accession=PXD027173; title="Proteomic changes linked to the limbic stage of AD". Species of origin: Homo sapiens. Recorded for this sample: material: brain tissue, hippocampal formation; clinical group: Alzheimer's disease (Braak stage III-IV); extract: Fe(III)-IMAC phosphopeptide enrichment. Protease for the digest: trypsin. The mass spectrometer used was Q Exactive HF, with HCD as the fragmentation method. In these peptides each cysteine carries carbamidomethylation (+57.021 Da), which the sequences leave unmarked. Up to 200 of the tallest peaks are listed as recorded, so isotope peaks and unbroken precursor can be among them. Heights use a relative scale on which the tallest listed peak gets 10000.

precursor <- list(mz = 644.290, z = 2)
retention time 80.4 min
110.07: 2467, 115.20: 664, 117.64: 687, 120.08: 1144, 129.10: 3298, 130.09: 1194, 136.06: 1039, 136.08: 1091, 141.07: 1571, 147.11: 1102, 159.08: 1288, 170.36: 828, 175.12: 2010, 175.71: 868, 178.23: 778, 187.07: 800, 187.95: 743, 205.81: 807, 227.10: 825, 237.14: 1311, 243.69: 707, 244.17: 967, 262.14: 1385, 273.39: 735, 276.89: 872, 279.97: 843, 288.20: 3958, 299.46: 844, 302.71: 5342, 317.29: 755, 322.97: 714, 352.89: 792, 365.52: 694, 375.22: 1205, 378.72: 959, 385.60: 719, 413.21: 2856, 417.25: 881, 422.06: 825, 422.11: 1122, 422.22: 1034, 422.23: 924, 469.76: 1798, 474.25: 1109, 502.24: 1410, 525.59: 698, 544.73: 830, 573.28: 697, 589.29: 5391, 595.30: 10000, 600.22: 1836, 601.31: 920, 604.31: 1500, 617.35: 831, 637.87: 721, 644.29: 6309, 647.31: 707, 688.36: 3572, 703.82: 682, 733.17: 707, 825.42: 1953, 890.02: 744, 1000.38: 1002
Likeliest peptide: [Gln->pyro-Glu]-QGT[Phospho]LHVGDEIR, 99%
PTMs: cyclisation to pyroglutamate on the N-terminus and phosphorylation on T3 | Formula: C51H83N16O21P | Calculated mass: 1286.5656 Da | Backbone bonds with an ion: 7 of 10 | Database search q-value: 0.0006 | Neutral mass: 1286.565 Da | Stretches of unproven order: Q1-T3, G7-D8
Interpreted peaks:
175.12: y1
288.20: y2
417.25: y3
589.29: y5
688.36: y6
825.42: y7
413.21: y7^2
469.76: y8^2
600.22: b5
1000.38: b9
502.24: b5-H3PO4
601.31: b6-H3PO4
141.07: a2
595.30: precursor-H3PO4^2
644.29: precursor^2
237.14: HV internal
110.07: immonium H